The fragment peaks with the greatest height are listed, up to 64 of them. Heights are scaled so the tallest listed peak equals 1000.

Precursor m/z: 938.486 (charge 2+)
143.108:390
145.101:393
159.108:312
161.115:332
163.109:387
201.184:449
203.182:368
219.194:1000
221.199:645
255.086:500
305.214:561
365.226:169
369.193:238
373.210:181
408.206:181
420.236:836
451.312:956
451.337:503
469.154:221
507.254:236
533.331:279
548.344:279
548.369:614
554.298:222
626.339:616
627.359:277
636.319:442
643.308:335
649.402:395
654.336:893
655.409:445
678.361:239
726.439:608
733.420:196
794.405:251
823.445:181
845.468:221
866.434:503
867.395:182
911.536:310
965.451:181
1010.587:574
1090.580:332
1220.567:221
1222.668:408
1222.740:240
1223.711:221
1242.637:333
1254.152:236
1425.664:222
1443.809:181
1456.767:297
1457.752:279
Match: [iTRAQ8plex]-DSFPDVGQAGFK[iTRAQ8plex]
Confidence: 0.99
PTMs: an iTRAQ 8-plex tag on the N-terminus and an iTRAQ 8-plex tag on K12; Monoisotopic mass: 1874.9988 Da; Intensity explained: 43%; Taxon: Arachis hypogaea; Precursor neutral mass: 1874.957 Da
Explained peaks: cleaved tag (305.214), b(1) (420.236), y(1) (451.312), b(2) (507.254), y(8)-H2O²⁺ (554.298), a(3) (626.339), b(3)-H2O (636.319), b(3) (654.336), y(3) (655.409), y(4) (726.439), b(5) (866.434), y(6) (911.536), b(6) (965.451), y(7) (1010.587), y(9) (1222.668), b(11) (1425.664), y(11) (1456.767), y(11) iso1 (1457.752)

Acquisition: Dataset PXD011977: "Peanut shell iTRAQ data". In terms of species, the sample is from Arachis hypogaea. Experimental condition: run type: fraction series; material: shell; extract: high-pH reversed-phase peptide fraction; itraq channels: mixed treatment conditions. Proteins were cut into peptides with trypsin. Spectra were acquired on TripleTOF 5600.